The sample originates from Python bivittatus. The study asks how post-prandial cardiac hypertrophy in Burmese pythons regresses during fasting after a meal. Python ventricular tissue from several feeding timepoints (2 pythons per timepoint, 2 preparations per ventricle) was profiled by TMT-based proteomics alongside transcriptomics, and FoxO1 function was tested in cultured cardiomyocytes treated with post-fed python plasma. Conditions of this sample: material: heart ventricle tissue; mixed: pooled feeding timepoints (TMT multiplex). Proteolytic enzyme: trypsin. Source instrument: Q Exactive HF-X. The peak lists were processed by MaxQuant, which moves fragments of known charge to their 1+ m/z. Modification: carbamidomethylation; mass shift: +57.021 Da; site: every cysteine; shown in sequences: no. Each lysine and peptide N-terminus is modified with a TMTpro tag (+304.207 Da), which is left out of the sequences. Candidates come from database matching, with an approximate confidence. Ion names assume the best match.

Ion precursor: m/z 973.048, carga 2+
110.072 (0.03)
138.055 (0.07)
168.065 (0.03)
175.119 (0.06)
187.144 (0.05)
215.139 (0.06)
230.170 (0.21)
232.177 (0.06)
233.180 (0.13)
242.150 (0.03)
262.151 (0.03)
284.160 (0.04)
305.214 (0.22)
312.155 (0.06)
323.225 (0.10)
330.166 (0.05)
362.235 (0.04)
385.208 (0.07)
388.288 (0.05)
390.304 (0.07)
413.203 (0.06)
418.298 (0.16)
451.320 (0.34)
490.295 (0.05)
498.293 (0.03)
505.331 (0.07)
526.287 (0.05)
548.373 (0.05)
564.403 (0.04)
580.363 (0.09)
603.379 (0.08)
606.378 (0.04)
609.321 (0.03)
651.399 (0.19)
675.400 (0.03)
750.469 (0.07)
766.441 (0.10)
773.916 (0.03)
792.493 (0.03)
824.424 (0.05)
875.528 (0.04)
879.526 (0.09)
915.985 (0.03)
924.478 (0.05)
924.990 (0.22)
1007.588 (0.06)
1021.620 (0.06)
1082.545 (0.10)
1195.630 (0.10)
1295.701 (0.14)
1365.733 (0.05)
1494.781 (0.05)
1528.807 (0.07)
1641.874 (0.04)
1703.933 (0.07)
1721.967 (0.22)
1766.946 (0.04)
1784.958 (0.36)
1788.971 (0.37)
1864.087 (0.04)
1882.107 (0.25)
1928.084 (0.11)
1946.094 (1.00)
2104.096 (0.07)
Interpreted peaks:
305.214  cleaved tag
390.304  a1
418.298  b1
451.320  y1
505.331  b2
580.363  y2
606.378  b3
651.399  y3
750.469  y4
924.478  b6
1021.620  y7
1082.545  b8
1195.630  b9
1365.733  b11
1494.781  b12
What it could be: {"LSTGCTGTLVAEK": 0.99}
Formula: C71[13C]14H147N17[15N]4O27S; Theoretical neutral mass: 1944.0847 Da; Share of listed intensity explained: 25%; Backbone bonds with an ion: 9 of 12; From protein: Serine protease 23 (PRSS23, A0A9F3QUH7); Protein positions: 145-157; Taxon: Python bivittatus; Neutral mass: 1944.081 Da; Residues the ladder does not order: G4-T6, G7-T8